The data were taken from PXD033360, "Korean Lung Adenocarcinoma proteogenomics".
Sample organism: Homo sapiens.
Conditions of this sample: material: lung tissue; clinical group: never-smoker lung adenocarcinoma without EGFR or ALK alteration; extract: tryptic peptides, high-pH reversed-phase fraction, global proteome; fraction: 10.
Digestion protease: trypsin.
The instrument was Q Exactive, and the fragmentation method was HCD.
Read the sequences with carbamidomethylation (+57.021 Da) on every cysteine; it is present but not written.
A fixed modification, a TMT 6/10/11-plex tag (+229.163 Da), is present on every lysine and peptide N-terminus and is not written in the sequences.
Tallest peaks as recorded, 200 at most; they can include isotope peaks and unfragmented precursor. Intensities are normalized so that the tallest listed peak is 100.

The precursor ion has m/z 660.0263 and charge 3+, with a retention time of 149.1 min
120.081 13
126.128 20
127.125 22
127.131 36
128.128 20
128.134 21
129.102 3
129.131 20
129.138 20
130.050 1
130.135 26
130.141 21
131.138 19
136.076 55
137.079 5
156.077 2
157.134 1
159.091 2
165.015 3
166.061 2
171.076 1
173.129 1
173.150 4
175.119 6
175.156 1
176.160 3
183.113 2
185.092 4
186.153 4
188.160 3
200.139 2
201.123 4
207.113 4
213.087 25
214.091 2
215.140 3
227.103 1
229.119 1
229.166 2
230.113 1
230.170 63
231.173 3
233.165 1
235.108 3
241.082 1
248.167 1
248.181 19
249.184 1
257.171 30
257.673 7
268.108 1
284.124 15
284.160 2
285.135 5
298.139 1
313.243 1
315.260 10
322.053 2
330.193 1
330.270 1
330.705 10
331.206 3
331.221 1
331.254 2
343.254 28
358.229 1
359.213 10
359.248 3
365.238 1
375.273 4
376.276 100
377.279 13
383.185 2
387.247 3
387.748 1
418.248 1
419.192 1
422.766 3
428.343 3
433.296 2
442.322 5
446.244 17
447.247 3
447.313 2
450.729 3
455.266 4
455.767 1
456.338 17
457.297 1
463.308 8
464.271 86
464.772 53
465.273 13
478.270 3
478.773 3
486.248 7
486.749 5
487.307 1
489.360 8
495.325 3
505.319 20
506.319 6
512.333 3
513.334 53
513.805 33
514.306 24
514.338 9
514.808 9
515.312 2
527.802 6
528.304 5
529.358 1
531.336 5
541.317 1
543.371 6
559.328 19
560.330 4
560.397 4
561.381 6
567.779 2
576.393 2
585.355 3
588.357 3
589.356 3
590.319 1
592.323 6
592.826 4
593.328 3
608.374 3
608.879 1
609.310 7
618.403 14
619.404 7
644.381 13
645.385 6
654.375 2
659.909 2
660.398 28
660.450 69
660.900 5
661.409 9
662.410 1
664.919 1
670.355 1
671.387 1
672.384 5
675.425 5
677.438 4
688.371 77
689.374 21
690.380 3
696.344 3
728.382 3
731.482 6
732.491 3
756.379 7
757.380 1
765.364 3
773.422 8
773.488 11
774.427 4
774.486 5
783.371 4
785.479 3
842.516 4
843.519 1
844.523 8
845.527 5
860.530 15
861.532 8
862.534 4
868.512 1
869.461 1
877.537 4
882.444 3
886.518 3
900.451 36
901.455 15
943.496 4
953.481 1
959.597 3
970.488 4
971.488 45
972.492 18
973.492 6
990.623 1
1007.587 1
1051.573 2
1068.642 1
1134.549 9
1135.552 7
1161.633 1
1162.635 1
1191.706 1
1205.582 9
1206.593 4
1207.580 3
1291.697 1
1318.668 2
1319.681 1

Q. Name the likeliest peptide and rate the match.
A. ESLEPDAYALFHK 99%

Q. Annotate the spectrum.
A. y_1 (376.28), y_2 (513.33), y_2^2 (257.17), y_3^2 (330.71), y_4 (773.49), y_4^2 (387.25), y_5 (844.52), y_5^2 (422.77), y_6 (1007.59), b_1 (359.21), b_2 (446.24), b_3 (559.33), b_4 (688.37), b_6 (900.45), b_7 (971.49), b_8 (1134.55), b_9 (1205.58), b_10 (1318.67), y_1-NH3 (359.25), y_2-H2O (495.33), b_3-H2O (541.32), b_4-H2O (670.36), b_6-H2O (882.44), b_7-H2O (953.48), a_1 (331.22), a_2 (418.25), a_3 (531.34), a_7 (943.50), int SL-CO (173.13), int SL-H2O (183.11), int PD-CO (185.09), int SL (201.12), int AY-CO (207.11), int PD (213.09), int EP (227.10), int AY (235.11), int PDA (284.12), int FH (285.14), immonium F (120.08), immonium Y (136.08), whole tag (230.17), tag reporter (126.13), tag reporter (127.13), tag reporter (127.13), tag reporter (128.13), tag reporter (128.13), tag reporter (129.13), tag reporter (129.14), tag reporter (130.14), tag reporter (130.14), tag reporter (131.14), immonium Y isotope (137.08), int PD isotope (214.09), whole tag isotope (231.17), y_2^2 isotope (257.67), y_3^2 isotope (331.21), y_1 isotope (377.28), y_4^2 isotope (387.75), b_2 isotope (447.25), y_2 isotope (514.34), b_3 isotope (560.33), b_4 isotope (689.37), b_4 2nd isotope (690.38), y_4 isotope (774.49), y_5 isotope (845.53), b_6 isotope (901.46), b_7 isotope (972.49), b_7 2nd isotope (973.49), b_8 isotope (1135.55), b_9 isotope (1206.59), b_10 isotope (1319.68)